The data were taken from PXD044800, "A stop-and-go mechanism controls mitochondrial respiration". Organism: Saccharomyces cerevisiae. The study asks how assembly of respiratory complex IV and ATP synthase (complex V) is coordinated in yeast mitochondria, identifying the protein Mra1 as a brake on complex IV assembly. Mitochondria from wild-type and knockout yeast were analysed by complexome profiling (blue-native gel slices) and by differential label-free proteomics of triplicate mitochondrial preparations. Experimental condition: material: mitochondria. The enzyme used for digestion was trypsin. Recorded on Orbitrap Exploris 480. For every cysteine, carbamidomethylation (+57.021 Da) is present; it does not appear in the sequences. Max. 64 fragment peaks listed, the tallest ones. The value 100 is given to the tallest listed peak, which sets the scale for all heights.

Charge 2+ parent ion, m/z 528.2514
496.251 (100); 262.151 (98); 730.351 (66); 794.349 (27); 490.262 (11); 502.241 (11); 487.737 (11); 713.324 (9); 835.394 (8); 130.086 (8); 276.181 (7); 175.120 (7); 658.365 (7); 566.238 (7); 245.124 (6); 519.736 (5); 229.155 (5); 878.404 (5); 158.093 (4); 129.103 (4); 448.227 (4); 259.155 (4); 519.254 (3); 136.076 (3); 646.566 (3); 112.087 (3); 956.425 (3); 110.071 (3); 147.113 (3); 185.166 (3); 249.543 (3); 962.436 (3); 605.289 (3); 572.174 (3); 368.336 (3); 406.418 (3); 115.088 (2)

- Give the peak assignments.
  - precursor-CH4SO++, 496.251
- y2, 262.151
- b6-CH4SO, 730.351
- b6, 794.349
- y4, 490.262
- b4-CH4SO, 502.241
- y7-CH4SO, 835.394
- a2, 276.181
- y1, 175.120
- b4, 566.238
- y2-NH3, 245.124
- precursor-NH3++, 519.736
- y1-NH3, 158.093
- immonium R-NH3, 112.087
- y5, 605.289

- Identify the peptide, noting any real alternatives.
  RFM[+15.9949]DIDSR
Estimated probability: 98%
Next best: none

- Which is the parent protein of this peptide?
  Mitochondrial 15S rRNA processing factor CCM1 (CCM1, P48237), residues 175 to 182.